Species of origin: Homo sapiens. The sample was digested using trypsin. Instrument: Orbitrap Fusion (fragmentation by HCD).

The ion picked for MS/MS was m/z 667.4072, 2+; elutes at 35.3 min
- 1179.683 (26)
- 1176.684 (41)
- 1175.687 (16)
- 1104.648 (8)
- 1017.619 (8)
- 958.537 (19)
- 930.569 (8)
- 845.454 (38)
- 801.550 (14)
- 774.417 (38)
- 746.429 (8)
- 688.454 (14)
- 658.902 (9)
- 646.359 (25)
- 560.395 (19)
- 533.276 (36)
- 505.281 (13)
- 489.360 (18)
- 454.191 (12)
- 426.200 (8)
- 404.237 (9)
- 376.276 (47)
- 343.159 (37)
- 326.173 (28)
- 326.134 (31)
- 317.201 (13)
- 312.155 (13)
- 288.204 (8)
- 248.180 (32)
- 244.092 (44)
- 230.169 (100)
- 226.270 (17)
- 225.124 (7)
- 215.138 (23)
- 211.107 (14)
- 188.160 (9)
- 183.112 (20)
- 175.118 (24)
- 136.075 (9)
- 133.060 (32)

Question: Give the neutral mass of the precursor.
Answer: Neutral mass: 1332.800 Da; formula: (m/z − 1.00728) × 2.

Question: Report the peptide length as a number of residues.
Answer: The peptide has 8 residues.

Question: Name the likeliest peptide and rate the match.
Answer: (tmt)-SSELQAIK(tmt) (0.99)

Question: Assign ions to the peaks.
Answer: intact tag at 230.17 | b(1) at 317.20 | y(1) at 376.28 | b(2) at 404.24 | y(2) at 489.36 | a(3) at 505.28 | b(3) at 533.28 | y(3) at 560.40 | b(4) at 646.36 | y(4) at 688.45 | b(5) at 774.42 | b(6) at 845.45 | y(6) at 930.57 | b(7) at 958.54 | y(7) at 1017.62